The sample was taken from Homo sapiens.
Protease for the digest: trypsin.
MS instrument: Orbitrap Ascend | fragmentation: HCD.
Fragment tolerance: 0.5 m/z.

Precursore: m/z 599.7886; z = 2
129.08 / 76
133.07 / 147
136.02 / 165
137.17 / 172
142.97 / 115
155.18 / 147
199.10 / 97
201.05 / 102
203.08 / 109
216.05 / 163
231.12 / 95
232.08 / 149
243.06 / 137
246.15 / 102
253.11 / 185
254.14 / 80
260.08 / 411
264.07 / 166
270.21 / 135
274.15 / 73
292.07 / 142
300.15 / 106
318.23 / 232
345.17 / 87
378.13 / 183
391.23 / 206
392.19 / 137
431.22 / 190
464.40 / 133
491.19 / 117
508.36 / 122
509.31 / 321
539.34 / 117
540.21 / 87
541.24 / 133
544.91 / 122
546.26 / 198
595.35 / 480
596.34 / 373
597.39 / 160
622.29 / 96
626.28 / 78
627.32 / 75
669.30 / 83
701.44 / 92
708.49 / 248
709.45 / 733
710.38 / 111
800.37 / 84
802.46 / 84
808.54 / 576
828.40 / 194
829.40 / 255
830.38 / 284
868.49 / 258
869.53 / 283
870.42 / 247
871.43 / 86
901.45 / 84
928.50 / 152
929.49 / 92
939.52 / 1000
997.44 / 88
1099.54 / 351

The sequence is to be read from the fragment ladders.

Precursor m/z 599.7886 at 2+ works out to 1197.563 Da neutral mass.

y series, C-terminal residue first, counted from water plus a proton (19.018):
y? 155.18: +136.16 = a gap, left open
y? 318.23: +163.05 = Y
y? 431.22: +112.99 = L/I
y? 546.26: +115.04 = D
y? 709.45: +163.19 = Y
y? 808.54: +99.09 = V
y? 939.52: +130.98 = M
y? 1099.54: +160.02 = C(+57.02)
Delta (MH+ - last y): 99.03 = V

b ladder, starting at 1.007 for a proton, read from the N-terminus:
b2 260.08: +259.07 = a gap that could be C(+57.02) + V, or K/Q + M
b3 391.23: +131.15 = M

Combined: VC[Carbamidomethyl]MVYDLY<gap 136.16>. These steps give only the mass of each gap. Each L may be isoleucine.

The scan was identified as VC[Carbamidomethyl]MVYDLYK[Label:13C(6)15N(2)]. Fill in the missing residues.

136.16 Da is K[Label:13C(6)15N(2)], whose residues add up to 136.109.
Whole peptide: calculated 1197.565 Da, measured 1197.563.

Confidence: very high, 99%
Labelled peaks: Imm-Y at 136.02, y1-H2O at 137.17, y1 at 155.18, a2 at 232.08, b2 at 260.08, y4^2+ at 274.15, y2-H2O at 300.15, y2 at 318.23, b3 at 391.23, y3 at 431.22, y4 at 546.26, y5 at 709.45, y5 iso1 at 710.38, y6 at 808.54, y7 at 939.52, y8 at 1099.54